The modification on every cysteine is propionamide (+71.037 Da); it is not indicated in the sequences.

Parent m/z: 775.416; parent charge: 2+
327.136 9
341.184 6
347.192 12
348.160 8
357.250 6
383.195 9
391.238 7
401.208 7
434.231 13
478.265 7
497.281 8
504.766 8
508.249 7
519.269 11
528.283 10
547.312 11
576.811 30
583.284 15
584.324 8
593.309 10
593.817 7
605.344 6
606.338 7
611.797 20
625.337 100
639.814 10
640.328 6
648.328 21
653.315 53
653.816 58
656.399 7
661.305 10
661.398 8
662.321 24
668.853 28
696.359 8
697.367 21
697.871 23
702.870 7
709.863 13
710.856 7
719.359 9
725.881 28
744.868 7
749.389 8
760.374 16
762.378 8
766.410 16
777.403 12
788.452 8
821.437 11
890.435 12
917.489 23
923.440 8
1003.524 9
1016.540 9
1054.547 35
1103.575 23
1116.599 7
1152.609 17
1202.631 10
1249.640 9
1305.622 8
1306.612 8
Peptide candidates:
  VGPELHEQLLSAEK	very strong, 99%
Mods: none | Calculated monoisotopic mass: 1548.8148 Da | Explained intensity: 31% | Bonds covered: 10 of 13 | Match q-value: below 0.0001 | Organism: Homo sapiens | Order not fixed by the main ion series: P3-E4, A12-K14
Fragment matches:
347.192  y3
383.195  b4
434.231  y4
478.265  b5-H2O
508.249  int LHEQ
519.269  y9-NH3^2+
547.312  y5
584.324  y10^2+
593.309  b11-H2O^2+
593.817  b11-NH3^2+
640.328  y11-NH3^2+
697.367  y12^2+
697.871  y12^2+ isotope
725.881  y13^2+
762.378  b7
766.410  p-H2O^2+
788.452  y7
890.435  b8
917.489  y8
1003.524  b9
1054.547  y9
1116.599  b10

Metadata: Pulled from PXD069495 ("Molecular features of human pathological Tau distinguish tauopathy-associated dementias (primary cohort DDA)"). The sample originates from Homo sapiens. Sample conditions: material: cerebral cortex; clinical group: chronic traumatic encephalopathy; extract: sarkosyl-insoluble fraction. enzyme=trypsin. Data were collected on timsTOF Pro.